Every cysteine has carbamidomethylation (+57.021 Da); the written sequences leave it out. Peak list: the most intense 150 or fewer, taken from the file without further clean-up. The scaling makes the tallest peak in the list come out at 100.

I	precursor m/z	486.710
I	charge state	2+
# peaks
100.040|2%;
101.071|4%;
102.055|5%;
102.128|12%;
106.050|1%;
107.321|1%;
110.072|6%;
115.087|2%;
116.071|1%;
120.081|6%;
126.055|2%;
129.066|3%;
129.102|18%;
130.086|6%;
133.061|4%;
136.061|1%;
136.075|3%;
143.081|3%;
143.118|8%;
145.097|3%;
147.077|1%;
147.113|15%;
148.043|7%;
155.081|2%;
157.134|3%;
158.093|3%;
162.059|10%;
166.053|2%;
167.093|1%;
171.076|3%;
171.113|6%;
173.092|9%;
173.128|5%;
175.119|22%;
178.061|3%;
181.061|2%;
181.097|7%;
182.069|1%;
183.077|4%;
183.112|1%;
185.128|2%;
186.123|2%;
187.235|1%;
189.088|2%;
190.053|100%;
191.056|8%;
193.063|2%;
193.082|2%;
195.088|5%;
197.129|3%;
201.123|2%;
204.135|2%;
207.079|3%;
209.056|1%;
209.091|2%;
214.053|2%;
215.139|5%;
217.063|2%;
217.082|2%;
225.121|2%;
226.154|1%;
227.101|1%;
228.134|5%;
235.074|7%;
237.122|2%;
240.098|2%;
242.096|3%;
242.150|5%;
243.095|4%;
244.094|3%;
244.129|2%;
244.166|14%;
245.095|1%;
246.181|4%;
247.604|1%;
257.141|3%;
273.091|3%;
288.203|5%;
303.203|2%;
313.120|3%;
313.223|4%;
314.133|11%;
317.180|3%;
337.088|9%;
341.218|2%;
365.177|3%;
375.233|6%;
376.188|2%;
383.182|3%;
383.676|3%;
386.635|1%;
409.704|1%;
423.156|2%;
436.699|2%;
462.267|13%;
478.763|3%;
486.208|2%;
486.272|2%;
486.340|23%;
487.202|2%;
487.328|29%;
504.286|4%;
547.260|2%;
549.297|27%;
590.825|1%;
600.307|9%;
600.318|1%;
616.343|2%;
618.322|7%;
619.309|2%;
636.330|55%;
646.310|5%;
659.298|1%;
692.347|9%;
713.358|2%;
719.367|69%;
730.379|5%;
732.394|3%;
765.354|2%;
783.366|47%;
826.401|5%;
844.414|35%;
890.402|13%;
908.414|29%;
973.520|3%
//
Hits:
#1 (ac)-M(ox)M(ox)SSSSIR 0.99
Formula: C36H65N11O16S2
Calculated mass: 971.4052 Da
Explained intensity: 45%
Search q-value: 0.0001
Peak assignments: 158.093 = y1-NH3+; 162.059 = a1+; 175.119 = y1+; 190.053 = b1+; 191.056 = b1+ M+1; 273.091 = b2-CH4SO+; 288.203 = y2+; 337.088 = b2+; 375.233 = y3+; 383.182 = y7-H2O++; 383.676 = y7-NH3++; 462.267 = y4+; 549.297 = y5+; 618.322 = y6-H2O+; 619.309 = y6-NH3+; 636.330 = y6+; 719.367 = y7-CH4SO+; 765.354 = y7-H2O+; 783.366 = y7+

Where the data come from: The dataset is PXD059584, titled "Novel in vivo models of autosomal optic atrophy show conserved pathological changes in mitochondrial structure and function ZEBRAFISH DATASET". The sample was obtained from Danio rerio. Sample conditions: material: larval heads. The sample was digested using trypsin. Spectra were acquired on Q Exactive. Fragment peaks have been charge-reduced to 1+ wherever their charge could be determined.